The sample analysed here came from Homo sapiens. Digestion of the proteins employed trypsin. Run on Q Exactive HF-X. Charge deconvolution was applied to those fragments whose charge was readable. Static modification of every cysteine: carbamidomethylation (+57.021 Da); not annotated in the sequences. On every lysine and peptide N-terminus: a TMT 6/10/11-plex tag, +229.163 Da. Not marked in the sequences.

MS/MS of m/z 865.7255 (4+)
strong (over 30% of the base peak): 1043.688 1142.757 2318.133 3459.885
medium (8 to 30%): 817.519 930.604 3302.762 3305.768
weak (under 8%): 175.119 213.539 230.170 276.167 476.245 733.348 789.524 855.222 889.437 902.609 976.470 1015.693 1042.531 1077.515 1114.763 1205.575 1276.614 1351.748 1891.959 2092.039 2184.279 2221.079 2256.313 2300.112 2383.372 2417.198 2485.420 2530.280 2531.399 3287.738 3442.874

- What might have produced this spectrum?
  KTEIIVPEAEKEEAQTSGVQEAETR
How sure: 99%

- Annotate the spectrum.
  175.119 → y1
230.170 → cleaved tag
276.167 → y2
476.245 → y4
733.348 → y6
789.524 → a3
817.519 → b3
889.437 → y8
902.609 → a4
930.604 → b4
976.470 → y9
1015.693 → a5
1043.688 → b5
1077.515 → y10
1114.763 → a6
1142.757 → b6
1205.575 → y11
1276.614 → y12
1891.959 → y15
2092.039 → y17
2184.279 → b13
2221.079 → y18
2300.112 → y19-H2O
2318.133 → y19
2383.372 → b15
2417.198 → y20
2530.280 → y21
3459.885 → p

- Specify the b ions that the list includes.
  b3, b4, b5, b6, b13 and b15.

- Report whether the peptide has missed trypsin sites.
  Missed sites: 2, after K1 and K11.